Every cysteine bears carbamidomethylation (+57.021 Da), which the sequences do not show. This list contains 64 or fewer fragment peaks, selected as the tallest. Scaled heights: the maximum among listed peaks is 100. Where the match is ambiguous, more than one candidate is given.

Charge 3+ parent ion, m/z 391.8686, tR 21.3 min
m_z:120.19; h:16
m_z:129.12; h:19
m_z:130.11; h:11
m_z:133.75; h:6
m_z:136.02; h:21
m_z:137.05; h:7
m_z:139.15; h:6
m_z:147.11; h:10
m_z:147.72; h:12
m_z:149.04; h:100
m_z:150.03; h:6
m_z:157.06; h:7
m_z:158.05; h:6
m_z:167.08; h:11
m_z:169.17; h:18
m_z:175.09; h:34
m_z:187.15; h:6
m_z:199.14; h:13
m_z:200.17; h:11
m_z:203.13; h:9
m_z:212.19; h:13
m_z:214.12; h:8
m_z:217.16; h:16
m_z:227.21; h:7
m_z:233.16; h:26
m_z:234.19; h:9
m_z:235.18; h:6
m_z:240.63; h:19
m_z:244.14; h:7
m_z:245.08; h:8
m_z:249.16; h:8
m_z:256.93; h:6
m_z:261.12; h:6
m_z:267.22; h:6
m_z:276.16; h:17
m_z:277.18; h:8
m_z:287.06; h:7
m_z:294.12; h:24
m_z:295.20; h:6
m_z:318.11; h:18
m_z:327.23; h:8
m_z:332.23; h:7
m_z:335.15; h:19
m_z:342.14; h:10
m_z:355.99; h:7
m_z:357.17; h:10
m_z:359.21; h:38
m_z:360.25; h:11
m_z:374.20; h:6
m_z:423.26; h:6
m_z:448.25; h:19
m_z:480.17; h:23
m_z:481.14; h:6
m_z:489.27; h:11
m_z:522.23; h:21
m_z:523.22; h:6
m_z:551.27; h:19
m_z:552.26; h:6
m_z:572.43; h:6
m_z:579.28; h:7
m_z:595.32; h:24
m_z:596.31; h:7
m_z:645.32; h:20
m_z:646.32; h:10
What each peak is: 175.09 is y1; 335.15 is y2; 448.25 is y3; 595.32 is y4; 294.12 is b2; 147.72 is b2²⁺; 423.26 is b3; 212.19 is b3²⁺; 480.17 is b4; 240.63 is b4²⁺; 579.28 is b5; 157.06 is y1-H2O; 318.11 is y2-NH3; 276.16 is b2-H2O; 129.12 is a1; 120.19 is imm F; 481.14 is b4 iso1; 596.31 is y4 iso1
Best candidate: RHEGVFICR - 0.99
Modifications: only the fixed ones | Molecular formula: C50H80N18O13S | Monoisotopic mass: 1172.5873 Da | Error: -2.8 ppm | Bond coverage: 7 of 8 | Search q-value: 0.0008 | Taxon: Homo sapiens | Observed mass: 1172.584 Da | Termini: one end was not made by the enzyme | Residues the ladder does not order: R1-H2

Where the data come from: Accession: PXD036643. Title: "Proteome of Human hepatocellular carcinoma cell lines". Material from Homo sapiens was analysed. Recorded for this sample: run type: fraction series; strain: HCCLM3; material: cultured cells; health: hepatocellular carcinoma; medium: DMEM with 10% fetal bovine serum; extract: whole-cell lysate tryptic peptides, high-pH reversed-phase fractionated; fraction: 4. The protein sample was treated with trypsin for digestion. The instrument in this experiment was Q Exactive HF; ions were fragmented by HCD. Expect fragment mass errors of up to 0.5 m/z.